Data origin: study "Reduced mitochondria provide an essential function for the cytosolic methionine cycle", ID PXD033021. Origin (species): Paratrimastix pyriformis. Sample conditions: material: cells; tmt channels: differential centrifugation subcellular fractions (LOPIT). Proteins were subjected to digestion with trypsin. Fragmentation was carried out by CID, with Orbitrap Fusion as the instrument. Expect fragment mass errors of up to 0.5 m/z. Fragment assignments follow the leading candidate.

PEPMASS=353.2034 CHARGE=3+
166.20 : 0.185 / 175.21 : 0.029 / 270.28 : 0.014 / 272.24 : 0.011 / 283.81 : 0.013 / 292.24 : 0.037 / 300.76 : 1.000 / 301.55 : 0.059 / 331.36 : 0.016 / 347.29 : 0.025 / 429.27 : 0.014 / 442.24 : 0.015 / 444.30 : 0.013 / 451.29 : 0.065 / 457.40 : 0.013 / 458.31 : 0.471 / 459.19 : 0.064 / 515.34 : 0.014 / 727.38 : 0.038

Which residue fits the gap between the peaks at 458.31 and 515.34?
Observed 57.03, residue mass 57.02, matched to glycine (G).

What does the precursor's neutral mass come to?
Using (m/z − 1.00728) × 3, the mass is 1056.588 Da.

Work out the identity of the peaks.
175.21 y1, 166.20 y2^2+, 300.76 y5^2+, 458.31 b2, 515.34 b3, 727.38 b5, 347.29 precursor-18^3+, 459.19 b2 iso1

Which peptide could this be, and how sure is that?
(+229.16)-LDGPDRR [0.98]

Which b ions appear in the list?
b2, b3 and b5.

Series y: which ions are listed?
y1, y2 and y5.

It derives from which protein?
AP-2 complex subunit alpha-1 (PAPYR_3269, A0ABQ8USV9), residues 601 to 607.

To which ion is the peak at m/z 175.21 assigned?
The annotation at m/z 175.21 is y1, which stands for the last residue (R), charge 1+.